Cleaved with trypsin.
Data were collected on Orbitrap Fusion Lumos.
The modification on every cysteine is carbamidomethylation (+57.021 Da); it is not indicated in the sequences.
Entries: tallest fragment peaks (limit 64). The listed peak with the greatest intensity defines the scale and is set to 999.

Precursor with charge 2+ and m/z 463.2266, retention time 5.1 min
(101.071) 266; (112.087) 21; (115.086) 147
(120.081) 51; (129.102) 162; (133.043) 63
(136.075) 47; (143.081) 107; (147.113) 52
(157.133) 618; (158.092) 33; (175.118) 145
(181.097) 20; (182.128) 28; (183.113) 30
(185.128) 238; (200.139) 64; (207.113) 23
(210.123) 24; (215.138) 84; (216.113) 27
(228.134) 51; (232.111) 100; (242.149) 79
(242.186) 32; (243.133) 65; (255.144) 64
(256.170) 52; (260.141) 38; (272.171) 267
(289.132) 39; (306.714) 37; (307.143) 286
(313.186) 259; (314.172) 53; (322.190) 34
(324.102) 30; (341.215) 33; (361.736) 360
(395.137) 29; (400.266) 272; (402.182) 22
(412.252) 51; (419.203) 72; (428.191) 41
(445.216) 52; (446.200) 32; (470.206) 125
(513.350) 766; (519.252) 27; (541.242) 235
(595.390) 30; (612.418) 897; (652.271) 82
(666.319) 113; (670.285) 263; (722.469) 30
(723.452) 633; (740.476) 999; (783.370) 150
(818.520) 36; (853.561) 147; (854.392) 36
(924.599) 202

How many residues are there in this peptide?
8 residues in total.

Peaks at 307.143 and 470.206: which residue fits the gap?
It works out to 163.063, which fits tyrosine (Y) (residue mass 163.063).

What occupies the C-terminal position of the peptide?
Lysine, i.e. K.

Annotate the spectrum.
m/z 147.113: y1 +K
m/z 307.143: y2 +C
m/z 470.206: y3 +Y
m/z 541.242: y4 +A
m/z 670.285: y5 +E
m/z 783.370: y6 +L
m/z 143.081: b2 +AA
m/z 129.102: y1-H2O
m/z 289.132: y2-H2O
m/z 652.271: y5-H2O
m/z 115.086: a2
m/z 133.043: immonium C(cam)
m/z 136.075: immonium Y

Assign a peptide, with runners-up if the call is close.
AALEAYCK (99%)

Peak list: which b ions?
b2.

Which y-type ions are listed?
y1, y2, y3, y4, y5 and y6.